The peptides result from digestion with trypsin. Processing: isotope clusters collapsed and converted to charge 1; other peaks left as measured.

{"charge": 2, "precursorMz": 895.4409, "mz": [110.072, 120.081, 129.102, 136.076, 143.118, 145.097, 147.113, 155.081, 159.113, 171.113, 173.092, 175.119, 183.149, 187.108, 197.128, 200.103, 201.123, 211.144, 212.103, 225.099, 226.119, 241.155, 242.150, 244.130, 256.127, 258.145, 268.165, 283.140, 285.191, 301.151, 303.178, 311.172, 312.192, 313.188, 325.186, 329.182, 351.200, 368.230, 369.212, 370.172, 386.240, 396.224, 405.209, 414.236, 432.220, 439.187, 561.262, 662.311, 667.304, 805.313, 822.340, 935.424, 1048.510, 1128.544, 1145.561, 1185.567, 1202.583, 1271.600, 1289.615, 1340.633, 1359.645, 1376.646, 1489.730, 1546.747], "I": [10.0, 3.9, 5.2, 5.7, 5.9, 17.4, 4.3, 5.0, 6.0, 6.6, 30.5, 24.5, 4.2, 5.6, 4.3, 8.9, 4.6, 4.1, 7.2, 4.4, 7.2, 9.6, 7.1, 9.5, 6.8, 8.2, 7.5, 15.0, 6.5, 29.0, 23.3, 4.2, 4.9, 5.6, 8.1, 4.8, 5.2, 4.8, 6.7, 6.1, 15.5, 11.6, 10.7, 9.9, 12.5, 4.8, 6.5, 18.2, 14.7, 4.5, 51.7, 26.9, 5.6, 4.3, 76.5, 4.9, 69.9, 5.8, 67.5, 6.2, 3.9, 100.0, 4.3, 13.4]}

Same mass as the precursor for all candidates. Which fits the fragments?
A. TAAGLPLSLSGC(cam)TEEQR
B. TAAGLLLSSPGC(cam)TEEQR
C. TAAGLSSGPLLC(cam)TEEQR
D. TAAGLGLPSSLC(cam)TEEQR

The answer is C, TAAGLSSGPLLC(cam)TEEQR. Matches (b and y ions) = 13 for A, 13 for B, 18 for C and 14 for D.

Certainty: high
Annotated peaks: 175.119: y1, 303.178: y2, 432.220: y3, 561.262: y4, 662.311: y5, 822.340: y6, 935.424: y7, 1048.510: y8, 1145.561: y9, 1202.583: y10, 1289.615: y11, 1376.646: y12, 1489.730: y13, 1546.747: y14, 173.092: b2, 244.130: b3, 301.151: b4, 414.236: b5, 805.313: y6-NH3, 1128.544: y9-NH3, 1185.567: y10-NH3, 1271.600: y11-H2O, 155.081: b2-H2O, 226.119: b3-H2O, 283.140: b4-H2O, 396.224: b5-H2O, 145.097: a2, 386.240: a5, 143.118: internal-GL-CO, 171.113: internal-GL, 183.149: internal-PL-CO, 200.103: internal-AAG, 201.123: internal-LS, 211.144: internal-PL, 242.150: internal-AGL, 258.145: internal-GLS, 268.165: internal-GPL, 313.188: internal-AAGL, 329.182: internal-AGLS